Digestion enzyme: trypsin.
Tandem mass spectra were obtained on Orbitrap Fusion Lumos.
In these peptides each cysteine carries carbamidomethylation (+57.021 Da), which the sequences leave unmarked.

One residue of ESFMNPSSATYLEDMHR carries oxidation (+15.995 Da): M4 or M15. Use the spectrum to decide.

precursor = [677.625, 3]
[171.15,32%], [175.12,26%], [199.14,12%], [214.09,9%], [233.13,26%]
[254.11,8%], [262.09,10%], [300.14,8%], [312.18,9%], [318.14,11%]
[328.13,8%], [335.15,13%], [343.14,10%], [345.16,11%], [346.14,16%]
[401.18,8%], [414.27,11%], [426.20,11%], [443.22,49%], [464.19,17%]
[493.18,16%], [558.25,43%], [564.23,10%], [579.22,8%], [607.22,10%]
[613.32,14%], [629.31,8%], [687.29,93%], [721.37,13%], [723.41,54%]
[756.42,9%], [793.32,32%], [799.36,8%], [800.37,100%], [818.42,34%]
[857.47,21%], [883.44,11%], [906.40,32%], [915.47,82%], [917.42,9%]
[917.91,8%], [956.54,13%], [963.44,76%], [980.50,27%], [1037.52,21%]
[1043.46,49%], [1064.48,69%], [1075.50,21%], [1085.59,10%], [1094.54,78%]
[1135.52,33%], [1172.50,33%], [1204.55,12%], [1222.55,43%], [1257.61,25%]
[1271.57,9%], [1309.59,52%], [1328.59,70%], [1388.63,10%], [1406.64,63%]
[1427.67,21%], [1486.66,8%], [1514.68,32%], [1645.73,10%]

A modification at M4 accounts for y5 at 687.29, y6 at 800.37 and y7 at 963.44, whereas one at M15 does not. With the modification at M4, the peptide reads ESFM[Oxidation]NPSSATYLEDMHR.

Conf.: almost certain
Explained peaks:
mz,ion
175.12,y1
262.09,int. M[Oxidation]N
312.18,y2
346.14,b3-18
443.22,y3
493.18,b4-18
558.25,y4
607.22,b5-18
687.29,y5
800.37,y6
963.44,y7
1064.48,y8
1135.52,y9
1204.55,y10-18
1222.55,y10
1309.59,y11
1388.63,y12-18
1406.64,y12